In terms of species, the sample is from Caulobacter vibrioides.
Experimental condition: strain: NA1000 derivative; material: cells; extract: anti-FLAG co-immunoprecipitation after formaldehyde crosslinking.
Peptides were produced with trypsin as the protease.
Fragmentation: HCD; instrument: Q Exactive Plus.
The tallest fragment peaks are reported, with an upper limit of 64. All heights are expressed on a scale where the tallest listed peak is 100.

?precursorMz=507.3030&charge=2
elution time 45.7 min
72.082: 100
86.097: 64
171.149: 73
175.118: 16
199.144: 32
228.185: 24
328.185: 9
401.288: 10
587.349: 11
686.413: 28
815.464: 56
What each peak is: V immonium (72.082), L/I immonium (86.097), a2 (171.149), y1 (175.118), b2 (199.144), b3 (328.185), y3 (401.288), y5 (587.349), y6 (686.413), y7 (815.464)
Suggested sequence: VVEVADILR
How sure: 0.99
Modifications: none
Precursor mass error: -0.2 ppm
Explained intensity: 94%
Cleavages seen: 5 of 8
From protein: UDP-N-acetylmuramoylalanine--D-glutamate ligase (murD, B8H096)
Taxon: Caulobacter vibrioides